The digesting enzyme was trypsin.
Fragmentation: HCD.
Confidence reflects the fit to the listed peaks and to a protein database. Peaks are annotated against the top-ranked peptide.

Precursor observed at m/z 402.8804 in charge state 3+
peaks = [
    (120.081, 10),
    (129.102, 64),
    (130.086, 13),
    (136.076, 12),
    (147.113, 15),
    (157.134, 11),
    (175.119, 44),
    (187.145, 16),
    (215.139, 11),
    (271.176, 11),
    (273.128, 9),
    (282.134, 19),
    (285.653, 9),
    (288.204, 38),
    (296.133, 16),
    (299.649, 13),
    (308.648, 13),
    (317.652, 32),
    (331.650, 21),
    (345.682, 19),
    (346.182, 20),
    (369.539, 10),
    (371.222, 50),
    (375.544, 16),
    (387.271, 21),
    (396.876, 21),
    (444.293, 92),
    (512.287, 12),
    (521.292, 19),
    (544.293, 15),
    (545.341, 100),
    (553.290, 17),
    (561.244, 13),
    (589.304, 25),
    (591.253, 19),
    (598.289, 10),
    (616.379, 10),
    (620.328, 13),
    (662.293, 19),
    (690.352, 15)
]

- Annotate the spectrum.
  175.119 (y1 +R) | 288.204 (y2 +I) | 387.271 (y3 +V) | 444.293 (y4 +G) | 545.341 (y5 +T) | 616.379 (y6 +A) | 553.290 (y10++) | 591.253 (b5) | 296.133 (b5++) | 662.293 (b6 +A) | 331.650 (b6++) | 271.176 (y2-NH3) | 521.292 (y10-CH4SO++) | 544.293 (y10-H2O++) | 396.876 (p-H2O+++)

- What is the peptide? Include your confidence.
  TGRM[+15.9949]EATGVIR - 99%

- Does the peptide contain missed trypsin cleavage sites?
  1 found, after R3.